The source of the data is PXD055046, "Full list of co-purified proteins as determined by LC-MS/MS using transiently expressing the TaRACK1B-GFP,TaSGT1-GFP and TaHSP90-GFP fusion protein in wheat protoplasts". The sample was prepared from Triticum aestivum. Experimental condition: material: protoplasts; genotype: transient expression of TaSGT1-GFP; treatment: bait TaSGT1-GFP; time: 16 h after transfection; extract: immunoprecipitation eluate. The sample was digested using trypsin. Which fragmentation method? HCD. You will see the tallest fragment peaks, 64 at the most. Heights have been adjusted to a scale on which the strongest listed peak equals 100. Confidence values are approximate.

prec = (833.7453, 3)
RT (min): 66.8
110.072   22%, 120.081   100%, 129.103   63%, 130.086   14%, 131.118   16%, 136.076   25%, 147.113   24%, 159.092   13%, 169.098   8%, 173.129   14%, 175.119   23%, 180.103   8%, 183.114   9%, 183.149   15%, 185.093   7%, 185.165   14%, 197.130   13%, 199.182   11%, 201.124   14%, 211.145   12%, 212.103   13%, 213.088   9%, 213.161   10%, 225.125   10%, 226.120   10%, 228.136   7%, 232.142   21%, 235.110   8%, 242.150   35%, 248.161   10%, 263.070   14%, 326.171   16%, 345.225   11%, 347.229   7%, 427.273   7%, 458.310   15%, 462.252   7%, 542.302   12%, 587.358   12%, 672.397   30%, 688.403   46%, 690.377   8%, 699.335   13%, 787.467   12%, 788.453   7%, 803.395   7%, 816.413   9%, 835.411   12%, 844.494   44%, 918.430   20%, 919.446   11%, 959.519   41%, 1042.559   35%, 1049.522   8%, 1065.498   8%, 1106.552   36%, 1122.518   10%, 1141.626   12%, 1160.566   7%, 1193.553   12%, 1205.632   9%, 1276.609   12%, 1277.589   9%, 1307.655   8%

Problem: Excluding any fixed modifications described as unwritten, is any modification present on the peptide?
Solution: Yes, this peptide has oxidation on M14.

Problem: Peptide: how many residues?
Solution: Residues: 23.

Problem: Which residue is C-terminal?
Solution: The residue is arginine (R).

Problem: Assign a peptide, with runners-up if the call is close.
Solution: KNALDFNDFGATVM(+15.99)DGVTELLGR (secure)

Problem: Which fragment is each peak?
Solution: 120.081 = imm F; 173.129 = TV-CO internal; 175.119 = y1; 183.114 = TV-H2O internal; 201.124 = TV internal; 226.120 = b2-NH3; 232.142 = y2; 263.070 = M(+15.99)D internal; 345.225 = y3; 427.273 = b4; 458.310 = y4; 542.302 = b5; 587.358 = y5; 688.403 = y6; 787.467 = y7; 803.395 = b7; 844.494 = y8; 918.430 = b8; 959.519 = y9; 1042.559 = y10-CH4SO; 1065.498 = b9; 1106.552 = y10; 1122.518 = b10; 1141.626 = y11-CH4SO; 1193.553 = b11; 1205.632 = y11; 1276.609 = b12-H2O; 1277.589 = b12-NH3